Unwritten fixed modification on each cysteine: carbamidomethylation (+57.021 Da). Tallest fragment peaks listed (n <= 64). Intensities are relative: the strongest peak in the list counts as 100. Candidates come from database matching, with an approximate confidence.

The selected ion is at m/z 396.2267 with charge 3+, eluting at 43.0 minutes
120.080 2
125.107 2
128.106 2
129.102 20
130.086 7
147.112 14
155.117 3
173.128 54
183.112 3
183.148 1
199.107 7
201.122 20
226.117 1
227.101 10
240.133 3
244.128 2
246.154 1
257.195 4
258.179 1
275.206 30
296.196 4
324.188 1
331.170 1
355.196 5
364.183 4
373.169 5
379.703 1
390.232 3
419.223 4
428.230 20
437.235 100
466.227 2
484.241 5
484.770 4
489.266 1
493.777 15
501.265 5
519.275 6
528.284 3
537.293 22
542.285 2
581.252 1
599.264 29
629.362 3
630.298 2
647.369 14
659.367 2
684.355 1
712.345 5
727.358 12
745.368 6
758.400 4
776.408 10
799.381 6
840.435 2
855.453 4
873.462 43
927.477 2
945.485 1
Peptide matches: {"LSLPEKEDKK": 0.99}
Matched intensity: 89%; Protein: Cell division cycle and apoptosis regulator protein 1 (CCAR1, Q8IX12); Residues: 791-800; Residues whose order the peaks leave open: none
Assigned peaks: y1-H2O (129.102), y1-NH3 (130.086), y1 (147.112), a2 (173.128), b2-H2O (183.112), internal-PE-CO (199.107), b2 (201.122), internal-PE (227.101), internal-DK (244.128), y2-H2O (257.195), y2-NH3 (258.179), y2 (275.206), b3-H2O (296.196), y5(2+) (324.188), internal-PEK (355.196), internal-KED (373.169), y6-H2O(2+) (379.703), y3 (390.232), y7-H2O(2+) (428.230), y7(2+) (437.235), internal-PEKE (484.241), y8-H2O(2+) (484.770), y8(2+) (493.777), y4-H2O (501.265), y4 (519.275), y9-H2O(2+) (528.284), y9(2+) (537.293), internal-PEKED (599.264), y5-H2O (629.362), y5 (647.369), internal-PEKEDK (727.358), y6-H2O (758.400), y6 (776.408), y7-H2O (855.453), y7 (873.462)

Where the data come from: Biological source: Homo sapiens. For these spectra the fragmentation method was HCD.